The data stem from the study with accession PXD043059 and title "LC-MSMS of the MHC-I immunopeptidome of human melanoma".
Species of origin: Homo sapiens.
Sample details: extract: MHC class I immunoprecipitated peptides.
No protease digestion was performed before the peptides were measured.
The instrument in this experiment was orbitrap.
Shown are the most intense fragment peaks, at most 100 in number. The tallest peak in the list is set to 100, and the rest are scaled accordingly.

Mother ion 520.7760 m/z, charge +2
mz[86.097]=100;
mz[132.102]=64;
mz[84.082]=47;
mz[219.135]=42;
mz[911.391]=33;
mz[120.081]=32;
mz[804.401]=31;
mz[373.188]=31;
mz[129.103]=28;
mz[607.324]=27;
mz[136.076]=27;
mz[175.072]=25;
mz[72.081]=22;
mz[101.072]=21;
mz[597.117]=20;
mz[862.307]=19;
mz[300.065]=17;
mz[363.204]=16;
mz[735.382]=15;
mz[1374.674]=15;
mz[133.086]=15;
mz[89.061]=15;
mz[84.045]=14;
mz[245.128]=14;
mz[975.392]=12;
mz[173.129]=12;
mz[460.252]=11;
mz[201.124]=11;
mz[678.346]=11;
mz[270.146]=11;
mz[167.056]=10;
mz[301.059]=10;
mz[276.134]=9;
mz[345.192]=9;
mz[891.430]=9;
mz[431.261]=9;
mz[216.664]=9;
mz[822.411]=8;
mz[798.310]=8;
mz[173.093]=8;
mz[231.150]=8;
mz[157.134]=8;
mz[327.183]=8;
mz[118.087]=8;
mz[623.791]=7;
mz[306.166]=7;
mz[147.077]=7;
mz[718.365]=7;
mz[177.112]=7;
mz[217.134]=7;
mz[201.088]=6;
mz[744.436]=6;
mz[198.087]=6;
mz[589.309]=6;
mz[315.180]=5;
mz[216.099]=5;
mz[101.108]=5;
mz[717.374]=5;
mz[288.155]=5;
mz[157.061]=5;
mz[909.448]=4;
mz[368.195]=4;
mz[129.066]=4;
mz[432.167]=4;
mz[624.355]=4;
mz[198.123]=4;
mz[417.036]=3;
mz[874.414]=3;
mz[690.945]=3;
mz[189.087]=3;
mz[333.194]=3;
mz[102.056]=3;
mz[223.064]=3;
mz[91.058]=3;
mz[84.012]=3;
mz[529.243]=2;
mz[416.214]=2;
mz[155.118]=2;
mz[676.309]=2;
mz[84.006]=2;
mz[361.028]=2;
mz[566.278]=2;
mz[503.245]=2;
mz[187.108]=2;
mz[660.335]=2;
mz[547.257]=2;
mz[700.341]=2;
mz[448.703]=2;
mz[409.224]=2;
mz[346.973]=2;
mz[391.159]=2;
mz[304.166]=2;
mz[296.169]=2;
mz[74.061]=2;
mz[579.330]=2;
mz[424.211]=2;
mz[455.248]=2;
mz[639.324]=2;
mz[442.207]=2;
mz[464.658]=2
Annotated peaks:
132.10 y1+ +L
219.14 y2+ +S
306.17 y3+ +S
678.35 y6+ +PFQ
363.20 b3+ +KSF
460.25 b4+ +P
607.32 b5+ +F
304.17 b5++
735.38 b6+ +Q
368.20 b6++
822.41 b7+ +S
909.45 b8+ +S
201.12 y2-H2O+
288.16 y3-H2O+
416.21 y4-H2O+
660.34 y6-H2O+
198.12 b2-H2O+
345.19 b3-H2O+
589.31 b5-H2O+
717.37 b6-H2O+
804.40 b7-H2O+
891.43 b8-H2O+
101.11 a1+
579.33 a5+
147.08 internal SS-CO
157.06 internal SS-H2O
175.07 internal SS
198.09 internal QS-H2O
216.10 internal QS
217.13 internal FP-CO
245.13 internal FP
276.13 internal FQ
373.19 internal PFQ
84.05 Q-NH3 immonium
84.08 K-NH3 immonium
86.10 L/I immonium
101.07 Q immonium
120.08 F immonium
First choice: KSFPFQSSL
Estimated probability: 99%
Alternative assignments: -
Modified residues: none
Theoretical neutral mass: 1039.5338 Da
Precursor mass error: +3.5 ppm
Share of listed intensity explained: 58%
From protein: Zinc finger protein 516 (ZNF516, Q92618)
Neutral mass: 1039.537 Da
Residues whose order the peaks leave open: K1-F3